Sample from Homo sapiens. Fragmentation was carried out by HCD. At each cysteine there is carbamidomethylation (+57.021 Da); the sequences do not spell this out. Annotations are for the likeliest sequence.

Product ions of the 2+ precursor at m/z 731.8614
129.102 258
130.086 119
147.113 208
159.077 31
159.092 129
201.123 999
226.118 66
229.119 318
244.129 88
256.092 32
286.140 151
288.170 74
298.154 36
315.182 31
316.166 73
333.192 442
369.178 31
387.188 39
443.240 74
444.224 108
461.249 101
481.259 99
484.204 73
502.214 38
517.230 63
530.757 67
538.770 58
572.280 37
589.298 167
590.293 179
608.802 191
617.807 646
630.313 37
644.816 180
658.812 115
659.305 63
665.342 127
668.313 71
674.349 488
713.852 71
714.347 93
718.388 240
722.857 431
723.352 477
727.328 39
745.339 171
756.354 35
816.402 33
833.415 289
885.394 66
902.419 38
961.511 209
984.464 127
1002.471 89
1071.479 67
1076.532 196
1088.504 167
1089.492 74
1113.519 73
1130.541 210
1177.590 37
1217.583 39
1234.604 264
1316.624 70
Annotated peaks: 129.10 = y1-H2O; 130.09 = y1-NH3; 147.11 = y1; 159.08 = internal-GT; 159.09 = imm. W; 201.12 = a2; 229.12 = b2; 244.13 = internal-DK; 286.14 = b3; 315.18 = y2-H2O; 316.17 = y2-NH3; 333.19 = y2; 369.18 = b4-H2O; 387.19 = b4; 443.24 = y3-H2O; 444.22 = y3-NH3; 461.25 = y3; 481.26 = y7++; 484.20 = b5-H2O; 502.21 = b5; 538.77 = y8++; 572.28 = y4-H2O; 589.30 = y9++; 590.29 = y4; 608.80 = y10-H2O++; 617.81 = y10++; 630.31 = b6; 658.81 = b11++; 665.34 = y11-H2O++; 674.35 = y11++; 718.39 = y5; 722.86 = precursor-H2O++; 723.35 = precursor-NH3++; 727.33 = b7-H2O; 745.34 = b7; 833.42 = y6; 961.51 = y7; 984.46 = b9-H2O; 1002.47 = b9; 1076.53 = y8; 1130.54 = b10; 1177.59 = y9; 1217.58 = y10-NH3; 1234.60 = y10; 1316.62 = b11
Leading candidate: DLGTDKDKEQWK, confident
Mods: none; Formula: C63H99N17O23; Theoretical neutral mass: 1461.7100 Da; Species: Homo sapiens; Order not shown by the fragments: none